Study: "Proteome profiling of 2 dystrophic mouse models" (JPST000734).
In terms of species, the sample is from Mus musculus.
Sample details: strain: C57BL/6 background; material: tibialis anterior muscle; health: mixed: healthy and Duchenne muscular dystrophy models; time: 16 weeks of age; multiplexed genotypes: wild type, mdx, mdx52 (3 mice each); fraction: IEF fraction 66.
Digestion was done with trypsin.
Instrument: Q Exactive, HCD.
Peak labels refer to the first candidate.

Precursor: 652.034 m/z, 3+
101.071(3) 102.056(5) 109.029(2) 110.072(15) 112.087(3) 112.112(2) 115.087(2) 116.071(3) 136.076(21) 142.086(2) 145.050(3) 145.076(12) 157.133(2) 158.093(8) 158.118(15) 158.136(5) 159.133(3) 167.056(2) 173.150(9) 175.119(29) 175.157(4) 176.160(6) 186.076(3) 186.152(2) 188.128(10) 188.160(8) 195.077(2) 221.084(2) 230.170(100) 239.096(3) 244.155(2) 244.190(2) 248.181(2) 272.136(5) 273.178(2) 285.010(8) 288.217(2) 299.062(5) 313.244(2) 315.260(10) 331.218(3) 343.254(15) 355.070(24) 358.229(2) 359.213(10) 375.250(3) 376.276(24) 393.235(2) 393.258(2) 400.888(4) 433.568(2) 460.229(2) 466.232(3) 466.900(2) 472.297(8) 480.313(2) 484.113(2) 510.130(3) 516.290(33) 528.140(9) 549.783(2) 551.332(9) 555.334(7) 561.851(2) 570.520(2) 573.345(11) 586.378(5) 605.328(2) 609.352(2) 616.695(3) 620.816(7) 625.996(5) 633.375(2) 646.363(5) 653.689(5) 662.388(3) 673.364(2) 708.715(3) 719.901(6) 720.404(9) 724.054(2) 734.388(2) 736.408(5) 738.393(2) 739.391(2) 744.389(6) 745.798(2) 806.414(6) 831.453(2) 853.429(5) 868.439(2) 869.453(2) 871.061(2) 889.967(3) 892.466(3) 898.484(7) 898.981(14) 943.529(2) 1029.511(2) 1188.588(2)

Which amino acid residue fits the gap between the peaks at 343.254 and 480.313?
Measured gap 137.059 versus residue mass 137.059: a match to histidine (H).

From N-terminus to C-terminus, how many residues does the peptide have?
It has 13 residues.

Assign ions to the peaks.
{"175.12": "y1", "516.29": "y5", "551.33": "y8^2+", "673.36": "y10^2+", "806.41": "y12^2+", "343.25": "b1", "480.31": "b2", "609.35": "b3", "738.39": "b4", "853.43": "b5", "662.39": "b7^2+", "719.90": "b8^2+", "158.09": "y1-17", "272.14": "y3-17", "315.26": "a1", "646.36": "parent-17^3+", "586.38": "int(DK(tmt)I)", "101.07": "immonium Q", "102.06": "immonium E", "110.07": "immonium H", "112.09": "immonium R-17", "230.17": "tag ion", "720.40": "b8^2+ isotope"}

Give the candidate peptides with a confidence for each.
(tmt)-IHEEDK(tmt)IDVQGGR (very strong, 98%)

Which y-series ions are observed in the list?
y1, y5, y8, y10 and y12.

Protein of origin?
Titin (Ttn, A2ASS6), residues 4159 to 4171.

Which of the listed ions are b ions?
b1, b2, b3, b4, b5, b7 and b8.

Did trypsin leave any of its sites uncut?
Yes, 1; the enzyme did not cut after K6.